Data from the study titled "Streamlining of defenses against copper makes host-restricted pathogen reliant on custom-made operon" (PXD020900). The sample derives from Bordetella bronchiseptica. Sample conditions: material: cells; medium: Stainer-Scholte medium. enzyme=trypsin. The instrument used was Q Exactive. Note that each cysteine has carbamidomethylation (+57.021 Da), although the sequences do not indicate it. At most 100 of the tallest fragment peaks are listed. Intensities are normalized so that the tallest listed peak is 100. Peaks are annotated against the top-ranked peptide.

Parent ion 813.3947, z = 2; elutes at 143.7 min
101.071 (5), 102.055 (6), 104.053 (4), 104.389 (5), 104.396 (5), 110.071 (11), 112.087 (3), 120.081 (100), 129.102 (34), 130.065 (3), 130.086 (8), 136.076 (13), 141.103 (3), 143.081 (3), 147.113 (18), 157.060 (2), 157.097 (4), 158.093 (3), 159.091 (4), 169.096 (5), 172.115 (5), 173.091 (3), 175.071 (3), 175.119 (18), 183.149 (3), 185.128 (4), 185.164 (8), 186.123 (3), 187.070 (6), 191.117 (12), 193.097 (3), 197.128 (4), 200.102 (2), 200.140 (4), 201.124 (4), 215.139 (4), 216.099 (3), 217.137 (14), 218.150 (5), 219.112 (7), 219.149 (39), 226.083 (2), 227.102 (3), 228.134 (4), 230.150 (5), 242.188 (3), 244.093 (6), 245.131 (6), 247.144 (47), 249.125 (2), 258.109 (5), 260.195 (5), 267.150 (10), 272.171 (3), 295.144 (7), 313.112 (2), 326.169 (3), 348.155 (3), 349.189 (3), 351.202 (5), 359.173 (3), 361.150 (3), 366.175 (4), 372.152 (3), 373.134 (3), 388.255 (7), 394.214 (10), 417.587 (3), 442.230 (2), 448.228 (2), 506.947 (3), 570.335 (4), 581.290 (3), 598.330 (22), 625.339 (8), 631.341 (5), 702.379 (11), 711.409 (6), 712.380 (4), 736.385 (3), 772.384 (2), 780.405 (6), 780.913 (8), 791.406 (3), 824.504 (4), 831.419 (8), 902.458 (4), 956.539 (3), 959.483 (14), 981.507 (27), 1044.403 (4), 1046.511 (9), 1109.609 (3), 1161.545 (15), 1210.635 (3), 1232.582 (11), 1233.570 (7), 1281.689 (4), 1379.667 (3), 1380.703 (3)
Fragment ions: 147.113: y1, 260.195: y2, 388.255: y4, 631.341: y6, 702.379: y7, 831.419: y8, 902.458: y9, 959.483: y10, 1046.511: y11, 1161.545: y12, 1232.582: y13, 247.144: b2, 394.214: b3, 129.102: y1-18, 130.086: y1-17, 242.188: y2-18, 219.149: a2, 185.128: internal AI, 187.070: internal AN(deam), 191.117: internal FA-28, 216.099: internal SGA, 219.112: internal FA, 226.083: internal NE-18, 244.093: internal NE, 258.109: internal GAE, 267.150: internal FF-28, 295.144: internal FF, 372.152: internal ANEG, 102.055: imm(E), 120.081: imm(F)
Putative peptide: VFFAN(deam)SGAEANEGAIK
How sure: 99%
Modifications: deamidation on N5; Chemical formula: C72H108N18O25; Calculated mass: 1624.7733 Da; Share of listed intensity explained: 55%; Protein match: Acetylornithine aminotransferase 2 (argD2, Q7WDN7); Protein positions: 96-111; Residues whose order the peaks leave open: V1-F2, N11-E12, G13-A14